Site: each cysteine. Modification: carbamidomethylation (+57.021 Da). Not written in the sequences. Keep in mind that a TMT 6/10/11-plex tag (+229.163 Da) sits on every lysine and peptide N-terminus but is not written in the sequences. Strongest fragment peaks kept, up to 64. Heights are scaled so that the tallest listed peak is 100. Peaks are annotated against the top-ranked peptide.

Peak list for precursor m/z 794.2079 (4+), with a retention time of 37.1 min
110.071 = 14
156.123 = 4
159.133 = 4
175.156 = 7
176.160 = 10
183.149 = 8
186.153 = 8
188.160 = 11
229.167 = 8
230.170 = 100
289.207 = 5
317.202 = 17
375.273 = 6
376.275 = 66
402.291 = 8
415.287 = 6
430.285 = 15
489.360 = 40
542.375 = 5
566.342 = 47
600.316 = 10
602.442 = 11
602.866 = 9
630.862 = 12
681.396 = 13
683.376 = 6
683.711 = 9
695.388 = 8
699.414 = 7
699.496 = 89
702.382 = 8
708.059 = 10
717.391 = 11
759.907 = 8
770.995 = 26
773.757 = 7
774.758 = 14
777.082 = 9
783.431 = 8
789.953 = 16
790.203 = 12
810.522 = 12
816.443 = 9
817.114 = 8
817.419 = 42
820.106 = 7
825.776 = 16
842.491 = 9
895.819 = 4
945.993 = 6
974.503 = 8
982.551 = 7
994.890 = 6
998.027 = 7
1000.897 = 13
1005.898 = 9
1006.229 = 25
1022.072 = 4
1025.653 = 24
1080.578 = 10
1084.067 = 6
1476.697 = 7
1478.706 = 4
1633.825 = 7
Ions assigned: 376.275: y1 +K, 489.360: y2 +L, 602.442: y3 +L, 699.496: y4 +P, 1025.653: y7 +PTQ, 770.995: y10^2 +GKT, 1022.072: y14^2, 317.202: b1 +S, 430.285: b2 +I, 566.342: b6^2, 630.862: b7^2 +E, 695.388: b8^2 +E, 759.907: b9^2 +E, 1633.825: b10 +D, 817.419: b10^2, 683.376: b12^3 +GK, 825.776: b16^3, 895.819: b18^3 +PL, 810.522: y5-NH3, 289.207: a1, 402.291: a2, 789.953: precursor-NH3^4, 415.287: internal-GK, 230.170: tag ion, 683.711: b12^3 M+1, 790.203: precursor-NH3^4 M+1
Best match: SITQKDEEEDGKTPTQPLLK
Match confidence: firm
PTMs: only the fixed ones
Elemental formula: C128[13C]16H241N29[15N]4O45
Precursor error: +0.7 ppm
Share of listed intensity explained: 65%
Cleavages seen: 13 of 19
Protein: Solute carrier family 12 member 2 (Slc12a2, P55012)
Organism: Mus musculus
Measured neutral mass: 3172.802 Da

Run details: Organism: Mus musculus. Conditions of this sample: strain: C57BL/6 background; material: tibialis anterior muscle; health: mixed: healthy and Duchenne muscular dystrophy models; multiplexed genotypes: wild type, mdx, mdx52 (3 mice each); fraction: IEF fraction 63. Cleavage enzyme: trypsin. Fragmentation by HCD; spectra measured on Q Exactive.